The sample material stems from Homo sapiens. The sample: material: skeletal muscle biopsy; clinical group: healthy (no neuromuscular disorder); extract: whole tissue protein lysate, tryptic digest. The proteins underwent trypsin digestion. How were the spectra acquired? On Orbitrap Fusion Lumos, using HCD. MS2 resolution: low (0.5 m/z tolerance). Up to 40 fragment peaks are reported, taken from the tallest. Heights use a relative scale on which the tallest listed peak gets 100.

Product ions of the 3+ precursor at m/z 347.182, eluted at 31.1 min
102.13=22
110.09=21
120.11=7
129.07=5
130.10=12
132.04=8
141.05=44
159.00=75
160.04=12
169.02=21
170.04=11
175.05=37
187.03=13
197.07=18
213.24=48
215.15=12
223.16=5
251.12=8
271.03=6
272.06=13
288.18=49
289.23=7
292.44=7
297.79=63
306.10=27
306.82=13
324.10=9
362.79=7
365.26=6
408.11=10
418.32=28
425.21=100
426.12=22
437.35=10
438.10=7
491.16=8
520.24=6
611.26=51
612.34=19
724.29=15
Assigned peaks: 110.09 -> immonium H | 159.00 -> immonium W | 169.02 -> b2-H2O | 175.05 -> y1 | 187.03 -> b2 | 213.24 -> y3 2+ | 215.15 -> b4 2+ | 271.03 -> y2-NH3 | 288.18 -> y2 | 306.10 -> y4 2+ | 362.79 -> y5 2+ | 408.11 -> y3-NH3 | 418.32 -> y6-H2O 2+ | 425.21 -> y3 | 426.12 -> y3 isotope | 611.26 -> y4 | 612.34 -> y4 isotope | 724.29 -> y5
Interpretation: EGELWHIR (high)
Modified residues: none
Matched intensity: 65%
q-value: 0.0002
Protein: Protein-cysteine N-palmitoyltransferase HHAT-like protein (HHATL, Q9HCP6)
Precursor neutral mass: 1038.524 Da
Order not fixed by the main ion series: E1-G2